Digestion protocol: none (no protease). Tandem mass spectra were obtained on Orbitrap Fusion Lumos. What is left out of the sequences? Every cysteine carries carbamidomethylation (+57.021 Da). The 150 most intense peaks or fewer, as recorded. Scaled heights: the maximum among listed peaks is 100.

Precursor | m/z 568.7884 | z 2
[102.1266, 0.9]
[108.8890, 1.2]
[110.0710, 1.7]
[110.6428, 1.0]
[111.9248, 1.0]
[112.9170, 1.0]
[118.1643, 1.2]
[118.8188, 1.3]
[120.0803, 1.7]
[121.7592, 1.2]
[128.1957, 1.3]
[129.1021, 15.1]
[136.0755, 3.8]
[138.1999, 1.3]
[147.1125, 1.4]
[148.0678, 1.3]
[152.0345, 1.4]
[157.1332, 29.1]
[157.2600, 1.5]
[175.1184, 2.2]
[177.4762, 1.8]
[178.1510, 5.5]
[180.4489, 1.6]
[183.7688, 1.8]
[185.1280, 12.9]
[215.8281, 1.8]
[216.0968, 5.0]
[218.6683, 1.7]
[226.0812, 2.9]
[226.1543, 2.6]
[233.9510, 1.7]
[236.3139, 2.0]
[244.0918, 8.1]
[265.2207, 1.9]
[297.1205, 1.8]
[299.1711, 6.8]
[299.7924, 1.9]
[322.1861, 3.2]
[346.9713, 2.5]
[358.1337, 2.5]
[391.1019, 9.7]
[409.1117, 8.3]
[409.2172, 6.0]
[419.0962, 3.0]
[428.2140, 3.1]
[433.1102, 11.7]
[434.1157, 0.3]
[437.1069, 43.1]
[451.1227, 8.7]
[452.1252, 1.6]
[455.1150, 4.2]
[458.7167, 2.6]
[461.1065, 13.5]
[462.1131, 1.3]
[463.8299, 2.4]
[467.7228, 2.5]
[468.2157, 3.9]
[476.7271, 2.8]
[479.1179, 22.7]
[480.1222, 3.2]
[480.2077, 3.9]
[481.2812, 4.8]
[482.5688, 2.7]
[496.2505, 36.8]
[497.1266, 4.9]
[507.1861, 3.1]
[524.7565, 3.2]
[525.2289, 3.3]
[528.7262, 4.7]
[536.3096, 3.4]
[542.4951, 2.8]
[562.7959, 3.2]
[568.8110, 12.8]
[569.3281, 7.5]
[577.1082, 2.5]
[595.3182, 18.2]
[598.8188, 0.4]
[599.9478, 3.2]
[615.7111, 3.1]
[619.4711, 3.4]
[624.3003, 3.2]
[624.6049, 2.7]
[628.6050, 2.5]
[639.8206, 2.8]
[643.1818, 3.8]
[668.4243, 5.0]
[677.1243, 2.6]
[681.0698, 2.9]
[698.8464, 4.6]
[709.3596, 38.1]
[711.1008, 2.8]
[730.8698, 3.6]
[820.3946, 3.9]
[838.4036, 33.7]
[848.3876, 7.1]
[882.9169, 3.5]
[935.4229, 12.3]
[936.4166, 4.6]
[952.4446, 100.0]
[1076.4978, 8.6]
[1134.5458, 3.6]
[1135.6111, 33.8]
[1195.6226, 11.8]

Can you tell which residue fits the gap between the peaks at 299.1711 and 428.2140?
gap=129.0429; residue=glutamate (E); residue mass=129.0426

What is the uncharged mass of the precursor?
By the relation M = (m/z − 1.00728) × 2, M is 1135.562 Da.

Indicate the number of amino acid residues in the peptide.
Residues: 10.

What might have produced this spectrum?
ALNENVSSFR - very high

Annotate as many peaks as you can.
175.1184 [y1] | 322.1861 [y2] | 409.2172 [y3] | 496.2505 [y4] | 595.3182 [y5] | 709.3596 [y6] | 838.4036 [y7] | 952.4446 [y8] | 476.7271 [y8²⁺] | 185.1280 [b2] | 299.1711 [b3] | 428.2140 [b4] | 820.3946 [y7-H2O] | 935.4229 [y8-NH3] | 467.7228 [y8-H2O²⁺] | 468.2157 [y8-NH3²⁺] | 524.7565 [y9-NH3²⁺] | 525.2289 [b5-NH3] | 624.3003 [b6-NH3] | 157.1332 [a2] | 216.0968 [internal-NE-CO] | 226.0812 [internal-NE-H2O] | 244.0918 [internal-NE] | 358.1337 [internal-NEN] | 120.0803 [immonium F]

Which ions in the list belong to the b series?
b2, b3 and b4.

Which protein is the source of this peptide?
UV radiation resistance-associated gene protein (UVRAG, Q9P2Y5), residues 682 to 691.